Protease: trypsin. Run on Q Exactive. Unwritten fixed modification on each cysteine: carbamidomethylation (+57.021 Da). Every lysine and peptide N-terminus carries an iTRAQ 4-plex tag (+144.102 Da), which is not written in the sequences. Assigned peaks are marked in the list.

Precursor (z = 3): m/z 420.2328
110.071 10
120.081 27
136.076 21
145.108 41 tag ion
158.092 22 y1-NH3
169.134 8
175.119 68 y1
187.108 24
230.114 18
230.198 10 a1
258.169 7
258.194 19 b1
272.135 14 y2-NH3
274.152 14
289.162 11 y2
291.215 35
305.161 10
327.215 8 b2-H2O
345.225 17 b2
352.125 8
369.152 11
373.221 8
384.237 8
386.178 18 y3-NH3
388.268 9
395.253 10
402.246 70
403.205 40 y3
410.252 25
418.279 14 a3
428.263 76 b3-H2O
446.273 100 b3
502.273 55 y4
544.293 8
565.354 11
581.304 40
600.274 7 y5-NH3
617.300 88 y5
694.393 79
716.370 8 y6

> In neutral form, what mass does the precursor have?
1257.677 Da, which is the difference m/z − 1.00728 multiplied by 3.

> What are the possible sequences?
ISTPVDVNNR
Confidence: 0.99

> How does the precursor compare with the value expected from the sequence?
The expected m/z is 420.2339, making the error -2.6 ppm.

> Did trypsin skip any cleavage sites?
Missed sites: 0.

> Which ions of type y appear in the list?
y1, y2, y3, y4, y5 and y6.